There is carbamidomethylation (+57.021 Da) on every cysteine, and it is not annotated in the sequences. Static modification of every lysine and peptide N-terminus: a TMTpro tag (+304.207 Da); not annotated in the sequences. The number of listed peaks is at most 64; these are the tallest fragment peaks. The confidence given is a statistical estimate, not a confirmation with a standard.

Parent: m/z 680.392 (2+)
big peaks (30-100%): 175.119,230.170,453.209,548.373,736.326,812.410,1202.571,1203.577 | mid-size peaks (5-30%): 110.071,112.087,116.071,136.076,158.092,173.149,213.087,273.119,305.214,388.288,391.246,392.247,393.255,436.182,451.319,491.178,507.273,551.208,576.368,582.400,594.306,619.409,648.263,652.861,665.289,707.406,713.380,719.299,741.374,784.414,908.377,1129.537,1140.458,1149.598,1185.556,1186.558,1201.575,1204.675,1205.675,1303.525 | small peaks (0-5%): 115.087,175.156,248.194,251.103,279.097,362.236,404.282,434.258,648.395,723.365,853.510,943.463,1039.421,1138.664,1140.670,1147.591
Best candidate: SDSFAPK - 99%
Calculated monoisotopic mass: 1358.7691 Da
Observed mass: 1358.769 Da
Order taken from the database: none
Peak labels: 305.21 tag ion, 392.25 b(1), 451.32 y(1), 507.27 b(2), 548.37 y(2), 594.31 b(3), 619.41 y(3), 713.38 a(4), 723.37 b(4)-H2O, 741.37 b(4), 784.41 a(5), 812.41 b(5), 853.51 y(5)

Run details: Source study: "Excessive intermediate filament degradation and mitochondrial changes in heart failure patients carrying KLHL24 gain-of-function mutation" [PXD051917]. The sample derives from Homo sapiens. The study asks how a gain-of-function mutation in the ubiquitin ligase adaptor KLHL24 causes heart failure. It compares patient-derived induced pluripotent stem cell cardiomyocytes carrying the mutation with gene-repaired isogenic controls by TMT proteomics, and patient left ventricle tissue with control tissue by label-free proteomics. Digest: trypsin. The fragmentation method was HCD, and the measurements were made on Orbitrap Exploris 480.